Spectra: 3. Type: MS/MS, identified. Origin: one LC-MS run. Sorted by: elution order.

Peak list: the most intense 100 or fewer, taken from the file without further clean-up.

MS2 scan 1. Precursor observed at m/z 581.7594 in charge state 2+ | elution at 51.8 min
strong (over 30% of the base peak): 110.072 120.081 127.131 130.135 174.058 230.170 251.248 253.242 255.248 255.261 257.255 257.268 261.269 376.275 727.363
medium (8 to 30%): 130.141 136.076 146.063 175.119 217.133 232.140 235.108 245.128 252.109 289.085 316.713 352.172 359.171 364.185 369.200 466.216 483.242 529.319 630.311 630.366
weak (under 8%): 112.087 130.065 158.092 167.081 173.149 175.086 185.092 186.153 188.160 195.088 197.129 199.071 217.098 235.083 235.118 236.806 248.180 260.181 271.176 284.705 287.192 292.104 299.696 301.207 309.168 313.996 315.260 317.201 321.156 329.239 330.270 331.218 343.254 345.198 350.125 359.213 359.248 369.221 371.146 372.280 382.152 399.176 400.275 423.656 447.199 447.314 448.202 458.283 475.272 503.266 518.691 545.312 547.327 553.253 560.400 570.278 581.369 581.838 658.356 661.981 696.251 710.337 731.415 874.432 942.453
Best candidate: [+42.0106]-MDFPFNHGR [99%]
Modifications: acetylation on the N-terminus | Calculated monoisotopic mass: 1161.5026 Da | Share of listed intensity explained: 43% | Source protein: Uncharacterized protein (KIW84_033019, A0A9D4XZJ5) | Observed mass: 1161.504 Da
Fragment annotation:
110.07	imm H
112.09	imm R-NH3
120.08	imm F
127.13	tag reporter
130.14	tag reporter
130.14	tag reporter
146.06	a1
158.09	y1-NH3
174.06	b1
175.12	y1
232.14	y2
289.09	b2
352.17	y3-NH3
359.17	PFN internal
364.19	y6(2+)
369.20	y3
399.18	FNH internal
466.22	y4-NH3
483.24	y4
553.25	PFNHG internal
630.31	y5
710.34	y6-NH3
727.36	y6
874.43	y7

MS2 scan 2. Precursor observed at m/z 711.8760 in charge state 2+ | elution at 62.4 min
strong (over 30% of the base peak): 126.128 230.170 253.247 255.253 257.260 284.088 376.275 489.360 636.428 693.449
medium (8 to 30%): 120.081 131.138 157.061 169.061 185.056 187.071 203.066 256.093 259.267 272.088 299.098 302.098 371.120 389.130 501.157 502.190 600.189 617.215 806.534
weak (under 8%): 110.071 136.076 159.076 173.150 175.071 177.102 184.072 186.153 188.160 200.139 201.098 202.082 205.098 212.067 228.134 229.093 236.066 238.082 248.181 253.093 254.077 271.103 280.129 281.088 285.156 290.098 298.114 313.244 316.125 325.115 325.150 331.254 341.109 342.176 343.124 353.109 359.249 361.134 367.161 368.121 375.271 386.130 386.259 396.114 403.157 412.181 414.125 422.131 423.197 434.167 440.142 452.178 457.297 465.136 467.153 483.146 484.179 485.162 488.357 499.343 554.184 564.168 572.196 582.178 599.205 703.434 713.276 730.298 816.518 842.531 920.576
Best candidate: [+42.0106]-GSDSNNLGFLK[+229.1629] [99%]
Modifications: acetylation on the N-terminus and a TMT 6/10/11-plex tag on K11 | Calculated monoisotopic mass: 1421.7353 Da | Share of listed intensity explained: 61% | Observed mass: 1421.737 Da
Fragment annotation:
120.08	imm F
126.13	tag reporter
131.14	tag reporter
159.08	a2
169.06	b2-H2O
175.07	SD-CO internal
177.10	GF-CO internal
184.07	SN-H2O internal
185.06	SD-H2O internal
187.07	b2
200.14	NL-CO internal
201.10	NN-CO internal
202.08	SN internal
203.07	SD internal
205.10	GF internal
228.13	NL internal
229.09	NN internal
230.17	intact tag
272.09	SDS-H2O internal
284.09	b3-H2O
285.16	NLG internal
290.10	SDS internal
298.11	SNN-H2O internal
302.10	b3
316.13	SNN internal
342.18	NNL internal
359.25	y1-NH3
361.13	a4
371.12	b4-H2O
376.28	y1
389.13	b4
485.16	b5-H2O
489.36	y2
599.21	b6-H2O
600.19	b6-NH3
617.22	b6
636.43	y3
693.45	y4
730.30	b7
806.53	y5
920.58	y6

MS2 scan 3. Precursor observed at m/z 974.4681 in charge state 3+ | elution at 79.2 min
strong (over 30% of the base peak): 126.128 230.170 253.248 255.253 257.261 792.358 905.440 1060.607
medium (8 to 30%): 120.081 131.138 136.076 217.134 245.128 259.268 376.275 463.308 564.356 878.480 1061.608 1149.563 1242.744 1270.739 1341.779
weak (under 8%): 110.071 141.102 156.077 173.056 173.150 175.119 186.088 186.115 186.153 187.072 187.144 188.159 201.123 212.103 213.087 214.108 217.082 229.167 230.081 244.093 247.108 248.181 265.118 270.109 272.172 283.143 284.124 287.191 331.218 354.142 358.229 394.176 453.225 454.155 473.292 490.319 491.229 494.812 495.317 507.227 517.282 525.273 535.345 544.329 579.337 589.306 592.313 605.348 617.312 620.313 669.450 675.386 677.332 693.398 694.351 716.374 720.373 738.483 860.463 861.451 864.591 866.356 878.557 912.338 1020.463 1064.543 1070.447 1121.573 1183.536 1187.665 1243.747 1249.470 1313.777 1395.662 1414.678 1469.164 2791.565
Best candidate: [+229.1629]-QC[+45.9877]LGDLPFYTISEDGEGQETSK[+229.1629] [90%]
Source protein: Coatomer subunit beta (KIW84_076892, A0A9D4VXQ5) | Observed mass: 2920.382 Da
Fragment annotation:
120.08	imm F
126.13	tag reporter
131.14	tag reporter
136.08	imm Y
230.17	intact tag
244.09	GEG internal
358.23	b1
376.28	y1
463.31	y2
507.23	b2
525.27	FYTI internal
564.36	y3
592.31	a3
620.31	b3
675.39	y4-H2O
677.33	b4
693.40	y4
792.36	b5
860.46	y6-H2O
861.45	y6-NH3
878.48	y6
905.44	b6
1064.54	y8
1121.57	a8
1149.56	b8

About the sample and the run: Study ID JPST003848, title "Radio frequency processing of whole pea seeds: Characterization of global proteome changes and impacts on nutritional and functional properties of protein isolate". The sample comes from Lathyrus oleraceus subsp. oleraceus. The sample: material: seed protein isolate. Cleavage enzyme: trypsin. Data acquired on Q Exactive.